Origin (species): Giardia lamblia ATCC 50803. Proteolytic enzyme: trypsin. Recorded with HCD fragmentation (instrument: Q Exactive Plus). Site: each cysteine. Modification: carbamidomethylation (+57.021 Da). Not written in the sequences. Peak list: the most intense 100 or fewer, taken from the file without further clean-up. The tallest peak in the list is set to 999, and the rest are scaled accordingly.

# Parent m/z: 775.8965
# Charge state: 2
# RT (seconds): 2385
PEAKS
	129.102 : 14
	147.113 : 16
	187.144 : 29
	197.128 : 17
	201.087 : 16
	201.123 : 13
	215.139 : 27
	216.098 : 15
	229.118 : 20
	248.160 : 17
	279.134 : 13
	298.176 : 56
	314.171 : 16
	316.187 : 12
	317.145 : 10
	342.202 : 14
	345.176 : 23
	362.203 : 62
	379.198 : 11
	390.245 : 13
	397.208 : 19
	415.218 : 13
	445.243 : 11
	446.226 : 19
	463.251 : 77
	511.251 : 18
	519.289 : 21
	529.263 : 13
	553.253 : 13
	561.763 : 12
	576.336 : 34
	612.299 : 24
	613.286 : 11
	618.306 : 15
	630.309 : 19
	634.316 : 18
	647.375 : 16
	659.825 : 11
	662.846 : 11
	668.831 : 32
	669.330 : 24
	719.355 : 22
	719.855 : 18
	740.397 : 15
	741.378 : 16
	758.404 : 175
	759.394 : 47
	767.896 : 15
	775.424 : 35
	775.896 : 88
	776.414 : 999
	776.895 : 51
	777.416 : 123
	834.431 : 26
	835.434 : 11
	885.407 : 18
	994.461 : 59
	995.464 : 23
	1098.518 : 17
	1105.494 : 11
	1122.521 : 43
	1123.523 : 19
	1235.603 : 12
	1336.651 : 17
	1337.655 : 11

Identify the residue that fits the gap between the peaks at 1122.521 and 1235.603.
A residue mass of 113.084, that of leucine or isoleucine (L/I), matches the observed gap of 113.082.

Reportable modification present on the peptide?
No modification to report.

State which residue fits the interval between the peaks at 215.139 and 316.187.
That is a gap of 101.048, so it matches threonine (T) (residue mass 101.048).

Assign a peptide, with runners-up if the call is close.
ITTLQCSLDESRK (confident)

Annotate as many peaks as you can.
147.113: y1, 390.245: y3, 519.289: y4, 634.316: y5, 834.431: y7, 994.461: y8, 1122.521: y9, 561.763: y9^2, 1235.603: y10, 618.306: y10^2, 1336.651: y11, 668.831: y11^2, 719.355: y12^2, 215.139: b2, 316.187: b3, 129.102: y1-H2O, 1105.494: y9-NH3, 553.253: y9-NH3^2, 659.825: y11-H2O^2, 197.128: b2-H2O, 298.176: b3-H2O, 187.144: a2, 775.896: parent^2, 669.330: y11^2 isotope, 719.855: y12^2 isotope, 835.434: y7 isotope, 995.464: y8 isotope, 1123.523: y9 isotope, 1337.655: y11 isotope